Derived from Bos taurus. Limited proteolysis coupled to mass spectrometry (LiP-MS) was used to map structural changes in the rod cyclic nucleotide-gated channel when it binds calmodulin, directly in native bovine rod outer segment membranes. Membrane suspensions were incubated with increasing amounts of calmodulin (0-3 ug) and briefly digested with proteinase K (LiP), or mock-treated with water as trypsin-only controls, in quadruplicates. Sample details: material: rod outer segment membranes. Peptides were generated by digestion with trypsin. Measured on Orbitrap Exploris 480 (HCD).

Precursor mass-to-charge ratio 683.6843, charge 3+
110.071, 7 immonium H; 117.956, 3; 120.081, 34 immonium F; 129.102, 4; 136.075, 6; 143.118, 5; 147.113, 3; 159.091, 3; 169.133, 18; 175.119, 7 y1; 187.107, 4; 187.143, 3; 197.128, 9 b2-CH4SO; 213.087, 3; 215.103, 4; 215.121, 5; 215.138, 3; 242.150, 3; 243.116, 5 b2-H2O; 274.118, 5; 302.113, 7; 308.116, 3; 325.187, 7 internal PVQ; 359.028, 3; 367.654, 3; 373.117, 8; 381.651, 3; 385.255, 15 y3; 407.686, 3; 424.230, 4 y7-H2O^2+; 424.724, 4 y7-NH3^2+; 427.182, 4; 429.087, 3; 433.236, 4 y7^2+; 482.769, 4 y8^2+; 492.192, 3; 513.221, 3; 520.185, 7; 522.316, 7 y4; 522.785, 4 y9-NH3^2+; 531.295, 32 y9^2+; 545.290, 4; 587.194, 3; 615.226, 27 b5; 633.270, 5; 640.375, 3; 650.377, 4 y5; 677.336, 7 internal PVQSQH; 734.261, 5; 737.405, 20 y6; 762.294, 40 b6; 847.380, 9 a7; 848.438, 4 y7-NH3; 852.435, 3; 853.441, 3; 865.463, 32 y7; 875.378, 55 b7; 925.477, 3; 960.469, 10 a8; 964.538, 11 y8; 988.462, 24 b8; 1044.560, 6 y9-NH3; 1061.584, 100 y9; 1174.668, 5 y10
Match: M(ox)IPC(cam)D(-h2o)FLIPVQSQHPIR
Match probability: 75%
Alternative assignments: something else (25%)
Neutral mass: 2048.031 Da